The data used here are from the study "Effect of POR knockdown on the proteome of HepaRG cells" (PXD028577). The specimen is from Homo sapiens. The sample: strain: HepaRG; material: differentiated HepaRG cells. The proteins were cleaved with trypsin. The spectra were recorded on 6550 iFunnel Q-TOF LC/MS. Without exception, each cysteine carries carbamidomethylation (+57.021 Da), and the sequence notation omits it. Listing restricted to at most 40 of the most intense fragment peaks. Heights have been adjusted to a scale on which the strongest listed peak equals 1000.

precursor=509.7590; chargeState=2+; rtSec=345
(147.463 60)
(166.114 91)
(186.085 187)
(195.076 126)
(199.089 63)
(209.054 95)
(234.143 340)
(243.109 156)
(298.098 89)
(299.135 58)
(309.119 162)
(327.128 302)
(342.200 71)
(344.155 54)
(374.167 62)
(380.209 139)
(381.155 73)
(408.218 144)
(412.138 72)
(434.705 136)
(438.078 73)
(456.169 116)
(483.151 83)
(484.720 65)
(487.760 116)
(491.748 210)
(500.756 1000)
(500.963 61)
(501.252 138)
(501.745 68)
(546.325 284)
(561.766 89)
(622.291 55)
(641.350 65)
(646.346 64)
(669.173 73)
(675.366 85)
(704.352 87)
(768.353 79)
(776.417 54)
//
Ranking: {"QNTEALQSK": 0.95}
PTMs: none
Elemental formula: C41H71N13O17
Theoretical neutral mass: 1017.5091 Da
Precursor error: -5.5 ppm
Intensity explained: 49%
Cleavages seen: 4 of 8
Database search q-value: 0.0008
Protein: 2,4-dienoyl-CoA reductase [(3E)-enoyl-CoA-producing], mitochondrial (DECR1, Q16698)
Precursor neutral mass: 1017.503 Da
Specificity: one end was not made by the enzyme
Explained peaks:
234.143 y2 +SK
546.325 y5 +ALQ
675.366 y6 +E
776.417 y7 +T
243.109 b2 +QN
344.155 b3 +T
327.128 b3-NH3
456.169 b4-NH3
768.353 b7-NH3
500.756 parent-H2O 2+
501.252 parent-NH3 2+